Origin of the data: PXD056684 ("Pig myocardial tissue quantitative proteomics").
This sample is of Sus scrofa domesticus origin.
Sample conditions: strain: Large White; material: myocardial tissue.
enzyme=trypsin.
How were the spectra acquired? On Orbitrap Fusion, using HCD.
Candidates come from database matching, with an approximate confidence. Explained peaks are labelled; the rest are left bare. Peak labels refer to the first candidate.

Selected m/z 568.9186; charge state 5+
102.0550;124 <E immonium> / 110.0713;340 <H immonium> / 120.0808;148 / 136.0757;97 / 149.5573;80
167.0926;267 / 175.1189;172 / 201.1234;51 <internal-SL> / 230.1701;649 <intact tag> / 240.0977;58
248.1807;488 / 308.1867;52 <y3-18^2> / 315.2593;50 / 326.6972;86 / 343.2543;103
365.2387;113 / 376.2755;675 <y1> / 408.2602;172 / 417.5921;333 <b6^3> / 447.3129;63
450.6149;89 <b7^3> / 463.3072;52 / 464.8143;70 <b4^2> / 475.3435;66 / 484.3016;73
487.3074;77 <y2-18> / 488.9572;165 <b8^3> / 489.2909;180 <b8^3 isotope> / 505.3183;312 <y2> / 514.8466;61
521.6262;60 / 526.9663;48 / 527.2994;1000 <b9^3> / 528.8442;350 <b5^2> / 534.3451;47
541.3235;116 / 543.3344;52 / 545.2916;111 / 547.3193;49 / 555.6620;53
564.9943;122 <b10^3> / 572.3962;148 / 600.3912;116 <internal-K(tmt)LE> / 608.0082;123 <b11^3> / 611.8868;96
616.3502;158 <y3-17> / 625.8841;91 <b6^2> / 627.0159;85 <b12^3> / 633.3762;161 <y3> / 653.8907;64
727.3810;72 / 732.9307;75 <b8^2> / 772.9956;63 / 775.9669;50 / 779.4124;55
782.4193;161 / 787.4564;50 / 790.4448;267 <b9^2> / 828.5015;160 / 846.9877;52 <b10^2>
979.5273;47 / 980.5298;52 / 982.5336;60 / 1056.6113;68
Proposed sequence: (tmt)-VK(tmt)LEQH(cam)VDDLEGSLEQEK(tmt)
Confidence: probable
PTMs: a TMT 6/10/11-plex tag on the N-terminus, a TMT 6/10/11-plex tag on K2, carbamidomethylation on H6 and a TMT 6/10/11-plex tag on K18 | Chemical formula: C115[13C]12H209N28[15N]3O41 | Explained intensity: 60% | Bond coverage: 12 of 17 | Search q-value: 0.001